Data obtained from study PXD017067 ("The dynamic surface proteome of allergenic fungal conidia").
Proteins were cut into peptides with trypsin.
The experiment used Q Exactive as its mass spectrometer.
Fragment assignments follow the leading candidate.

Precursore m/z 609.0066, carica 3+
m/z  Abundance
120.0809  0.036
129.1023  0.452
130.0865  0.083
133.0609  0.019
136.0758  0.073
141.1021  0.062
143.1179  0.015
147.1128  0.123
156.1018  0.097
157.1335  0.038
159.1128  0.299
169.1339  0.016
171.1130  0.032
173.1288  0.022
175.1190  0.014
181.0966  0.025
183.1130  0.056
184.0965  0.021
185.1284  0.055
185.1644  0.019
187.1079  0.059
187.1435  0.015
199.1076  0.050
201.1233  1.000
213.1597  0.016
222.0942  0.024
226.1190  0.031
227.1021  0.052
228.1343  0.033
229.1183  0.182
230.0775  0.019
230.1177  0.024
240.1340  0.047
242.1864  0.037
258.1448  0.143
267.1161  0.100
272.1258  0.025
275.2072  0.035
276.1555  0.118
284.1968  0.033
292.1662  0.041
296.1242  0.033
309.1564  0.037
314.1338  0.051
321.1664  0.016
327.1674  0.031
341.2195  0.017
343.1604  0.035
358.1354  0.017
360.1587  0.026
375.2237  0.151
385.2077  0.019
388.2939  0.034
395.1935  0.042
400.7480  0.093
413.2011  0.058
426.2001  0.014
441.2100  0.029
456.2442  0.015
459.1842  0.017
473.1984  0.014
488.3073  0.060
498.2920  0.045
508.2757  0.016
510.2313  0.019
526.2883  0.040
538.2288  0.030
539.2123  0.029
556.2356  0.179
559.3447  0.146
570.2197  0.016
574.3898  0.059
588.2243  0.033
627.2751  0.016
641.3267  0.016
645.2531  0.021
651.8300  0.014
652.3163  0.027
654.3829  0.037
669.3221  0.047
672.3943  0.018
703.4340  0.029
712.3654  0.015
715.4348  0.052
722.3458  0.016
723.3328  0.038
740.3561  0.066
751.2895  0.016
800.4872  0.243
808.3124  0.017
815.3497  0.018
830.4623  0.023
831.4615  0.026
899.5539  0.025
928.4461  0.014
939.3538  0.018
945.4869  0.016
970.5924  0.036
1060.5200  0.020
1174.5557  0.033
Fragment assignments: 147.11 [y1 +K], 275.21 [y2 +K], 388.29 [y3 +L], 574.39 [y5 +SV], 703.43 [y6 +E], 800.49 [y7 +P], 400.75 [y7 2+], 899.55 [y8 +V], 970.59 [y9 +A], 187.11 [b2 +SV], 385.21 [b4 +PT], 129.10 [y1-H2O], 130.09 [y1-NH3], 159.11 [a2]
Peptide call: SVPTQNDIAVPESVLKK
Posterior probability: 0.99
Competing matches: n/a
Theoretical neutral mass: 1823.9993 Da
Precursor error: -0.7 ppm
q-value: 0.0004
Specificity: one end was not made by the enzyme